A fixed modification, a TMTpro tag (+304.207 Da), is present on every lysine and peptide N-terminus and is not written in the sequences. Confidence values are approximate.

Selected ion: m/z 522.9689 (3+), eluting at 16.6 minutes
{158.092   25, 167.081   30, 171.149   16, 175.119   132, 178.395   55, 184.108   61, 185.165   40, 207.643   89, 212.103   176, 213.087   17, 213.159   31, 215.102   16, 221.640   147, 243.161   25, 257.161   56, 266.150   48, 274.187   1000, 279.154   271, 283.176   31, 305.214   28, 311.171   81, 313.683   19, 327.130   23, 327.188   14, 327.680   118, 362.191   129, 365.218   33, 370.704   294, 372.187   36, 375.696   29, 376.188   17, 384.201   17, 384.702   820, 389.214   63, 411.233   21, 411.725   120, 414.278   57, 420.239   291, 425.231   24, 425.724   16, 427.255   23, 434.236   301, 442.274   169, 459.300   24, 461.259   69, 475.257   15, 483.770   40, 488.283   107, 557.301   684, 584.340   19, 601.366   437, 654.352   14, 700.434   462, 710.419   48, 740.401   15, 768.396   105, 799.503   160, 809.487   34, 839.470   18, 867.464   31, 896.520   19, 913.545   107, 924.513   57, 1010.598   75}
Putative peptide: HDPNVVLVDVR - secure
Elemental formula: C63[13C]7H116N18[15N]2O20
Theoretical neutral mass: 1565.8850 Da
Share of listed intensity explained: 81%
Source protein: Thiosulfate:glutathione sulfurtransferase (RDL1, Q12305)
Position in protein: 37-47
Protein's organism: Saccharomyces cerevisiae
Measured neutral mass: 1565.885 Da
Order not shown by the fragments: none
Peak identities:
158.092	y(1)-NH3
175.119	y(1)
184.108	internal PN-CO
185.165	internal VL-CO
212.103	internal PN
213.087	internal DP
213.159	internal VL
215.102	internal VD
221.640	b(1) 2+
257.161	y(2)-NH3
274.187	y(2)
279.154	b(2) 2+
305.214	cleaved tag
311.171	internal PNV
327.130	internal DPN
327.680	b(3) 2+
372.187	y(3)-NH3
375.696	b(4)-H2O 2+
376.188	b(4)-NH3 2+
384.702	b(4) 2+
389.214	y(3)
414.278	a(1)
425.231	b(5)-H2O 2+
425.724	b(5)-NH3 2+
427.255	internal VLVD
434.236	b(5) 2+
442.274	b(1)
475.257	b(6)-NH3 2+
483.770	b(6) 2+
488.283	y(4)
557.301	b(2)
584.340	y(5)-NH3
601.366	y(5)
654.352	b(3)
700.434	y(6)
740.401	a(4)
768.396	b(4)
799.503	y(7)
839.470	a(5)
867.464	b(5)
896.520	y(8)-NH3
913.545	y(8)
1010.598	y(9)

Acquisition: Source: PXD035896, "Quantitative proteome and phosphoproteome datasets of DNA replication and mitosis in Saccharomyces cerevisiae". Sample origin: Saccharomyces cerevisiae. Experimental condition: strain: W303; material: cells; genotype: wild type; medium: YEPD (yeast extract, peptone, glucose); method: TMT isobaric labelling. Enzyme used for proteolysis: trypsin. Ions fragmented via HCD.